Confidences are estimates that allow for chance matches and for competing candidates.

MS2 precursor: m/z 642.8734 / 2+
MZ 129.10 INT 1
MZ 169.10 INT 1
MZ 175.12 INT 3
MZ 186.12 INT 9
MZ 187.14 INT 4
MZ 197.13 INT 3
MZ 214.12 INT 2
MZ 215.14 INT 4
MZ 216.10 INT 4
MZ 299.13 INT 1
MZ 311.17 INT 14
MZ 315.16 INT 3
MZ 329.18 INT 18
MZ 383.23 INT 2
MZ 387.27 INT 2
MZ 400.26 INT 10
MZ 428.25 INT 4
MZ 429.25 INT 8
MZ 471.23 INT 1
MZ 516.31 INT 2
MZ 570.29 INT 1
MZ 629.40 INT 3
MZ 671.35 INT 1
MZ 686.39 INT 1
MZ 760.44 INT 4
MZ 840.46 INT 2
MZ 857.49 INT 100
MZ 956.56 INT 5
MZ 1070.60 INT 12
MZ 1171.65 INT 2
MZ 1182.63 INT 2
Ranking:
* LTNVPMLEVLR | near certain
PTMs: none | Monoisotopic mass: 1283.7271 Da | Precursor error: +4.0 ppm | Cleavages seen: 9 of 10 | Order not fixed by the main ion series: V9-L10
Fragment ions: [(175.12, "y1"), (186.12, "NV-CO internal"), (187.14, "a2"), (197.13, "b2-H2O"), (214.12, "NV internal"), (215.14, "b2"), (216.10, "TN internal"), (311.17, "b3-H2O"), (315.16, "TNV internal"), (329.18, "b3"), (387.27, "y3"), (400.26, "a4"), (428.25, "b4"), (429.25, "y7²⁺"), (471.23, "PMLE internal"), (516.31, "y4"), (570.29, "PMLEV internal"), (629.40, "y5"), (760.44, "y6"), (840.46, "y7-NH3"), (857.49, "y7"), (956.56, "y8"), (1070.60, "y9"), (1171.65, "y10")]

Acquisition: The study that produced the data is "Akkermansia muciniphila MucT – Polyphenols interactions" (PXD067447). The sample material stems from Akkermansia muciniphila ATCC BAA-835. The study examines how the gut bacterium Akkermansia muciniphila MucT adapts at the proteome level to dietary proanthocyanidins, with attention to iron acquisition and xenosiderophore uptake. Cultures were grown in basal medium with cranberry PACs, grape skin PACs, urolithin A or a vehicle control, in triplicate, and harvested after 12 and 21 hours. Sample conditions: strain: MucT (ATCC BAA-835); material: cells; medium: basal medium; treatment: vehicle control; time: 12 h. Proteolysis was carried out with trypsin. Mass spectrometer: Orbitrap Exploris 480. Fragmentation method: HCD.